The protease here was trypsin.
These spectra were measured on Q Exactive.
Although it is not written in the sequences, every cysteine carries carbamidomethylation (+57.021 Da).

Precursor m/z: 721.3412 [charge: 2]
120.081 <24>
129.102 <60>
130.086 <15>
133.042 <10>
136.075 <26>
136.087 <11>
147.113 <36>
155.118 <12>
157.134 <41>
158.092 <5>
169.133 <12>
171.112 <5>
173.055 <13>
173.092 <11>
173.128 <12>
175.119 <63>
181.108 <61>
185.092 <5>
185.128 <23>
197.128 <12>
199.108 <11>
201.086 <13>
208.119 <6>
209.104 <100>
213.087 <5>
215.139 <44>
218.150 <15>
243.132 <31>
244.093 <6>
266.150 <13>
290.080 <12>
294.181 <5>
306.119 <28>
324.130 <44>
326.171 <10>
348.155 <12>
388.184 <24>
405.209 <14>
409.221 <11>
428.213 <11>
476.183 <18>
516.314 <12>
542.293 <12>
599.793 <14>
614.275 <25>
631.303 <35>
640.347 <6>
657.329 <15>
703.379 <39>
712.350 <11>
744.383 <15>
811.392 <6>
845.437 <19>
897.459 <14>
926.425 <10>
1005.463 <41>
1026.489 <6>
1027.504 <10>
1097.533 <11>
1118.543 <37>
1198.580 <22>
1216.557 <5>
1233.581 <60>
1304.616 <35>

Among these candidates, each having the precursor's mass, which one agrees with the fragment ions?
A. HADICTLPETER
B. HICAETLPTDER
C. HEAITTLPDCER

A, which is HADICTLPETER.

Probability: 0.99
Peak assignments:
y1 175.119
y3 405.209
y5 631.303
y6 744.383
y7 845.437
y8 1005.463
y9 1118.543
y10 1233.581
y11 1304.616
b2 209.104
b3 324.130
y1-NH3 158.092
y3-NH3 388.184
y5-NH3 614.275
y10-NH3 1216.557
b3-H2O 306.119
a2 181.108
TL-H2O internal 197.128
TL internal 215.139
immonium C(cam) 133.042